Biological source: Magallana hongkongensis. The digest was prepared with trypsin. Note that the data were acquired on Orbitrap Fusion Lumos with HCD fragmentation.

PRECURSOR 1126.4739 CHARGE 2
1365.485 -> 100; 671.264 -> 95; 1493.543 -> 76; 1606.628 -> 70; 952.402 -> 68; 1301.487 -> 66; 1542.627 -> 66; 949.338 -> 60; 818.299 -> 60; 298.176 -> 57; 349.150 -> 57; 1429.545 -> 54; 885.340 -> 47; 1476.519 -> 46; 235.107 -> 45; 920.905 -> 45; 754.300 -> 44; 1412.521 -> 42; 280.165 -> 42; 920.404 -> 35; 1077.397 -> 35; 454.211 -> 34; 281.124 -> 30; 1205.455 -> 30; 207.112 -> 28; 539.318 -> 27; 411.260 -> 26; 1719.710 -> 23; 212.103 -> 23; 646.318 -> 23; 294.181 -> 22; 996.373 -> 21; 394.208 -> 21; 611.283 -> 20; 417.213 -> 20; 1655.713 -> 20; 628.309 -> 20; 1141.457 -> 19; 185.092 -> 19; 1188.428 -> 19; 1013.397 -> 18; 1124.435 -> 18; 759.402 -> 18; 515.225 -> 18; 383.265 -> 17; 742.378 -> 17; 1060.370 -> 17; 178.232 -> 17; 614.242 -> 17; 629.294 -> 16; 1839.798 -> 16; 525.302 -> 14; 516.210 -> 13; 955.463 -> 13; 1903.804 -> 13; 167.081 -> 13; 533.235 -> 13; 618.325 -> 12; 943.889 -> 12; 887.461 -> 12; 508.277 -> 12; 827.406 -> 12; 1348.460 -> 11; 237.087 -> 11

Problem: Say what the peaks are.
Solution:
internal-PS-H2O 167.081
internal-PS 185.092
a2 207.112
internal-NP 212.103
b2 235.107
internal-PSL-H2O 280.165
y2 294.181
internal-PSL 298.176
b3 349.150
internal-PSLL 411.260
y3 454.211
b5-H2O 515.225
b5-NH3 516.210
b5 533.235
internal-PSLLQ 539.318
y4 614.242
a6 618.325
b6-H2O 628.309
b6-NH3 629.294
b6 646.318
y5 671.264
b7-NH3 742.378
y6-CH4SO 754.300
b7 759.402
y6 818.299
y7-CH4SO 885.340
b8 887.461
y15-CH4SO++ 920.404
y15-CH4SO++ isotope 920.905
y15-NH3++ 943.889
y7 949.338
y15++ 952.402
y8-CH4SO 1013.397
y8-NH3 1060.370
y8 1077.397
y9-CH4SO 1141.457
y9-NH3 1188.428
y9 1205.455
y10-CH4SO 1301.487
y10-NH3 1348.460
y10 1365.485
y11-CH4SO 1429.545
y11-NH3 1476.519
y11 1493.543
y12-CH4SO 1542.627
y12 1606.628
y13-CH4SO 1655.713
y13 1719.710
y15-CH4SO 1839.798
y15 1903.804

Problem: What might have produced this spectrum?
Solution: YANPSLLQC[Carbamidomethyl]QQMM[Oxidation]GC[Carbamidomethyl]C[Carbamidomethyl]FK 0.98

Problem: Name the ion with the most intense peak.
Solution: The ion observed at m/z 1365.485 is y10. It represents the last 10 residues (CQQMMGCCFK), charge 1+.

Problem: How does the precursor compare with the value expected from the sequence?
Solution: Calculated m/z: 1126.4749; error: -0.9 ppm.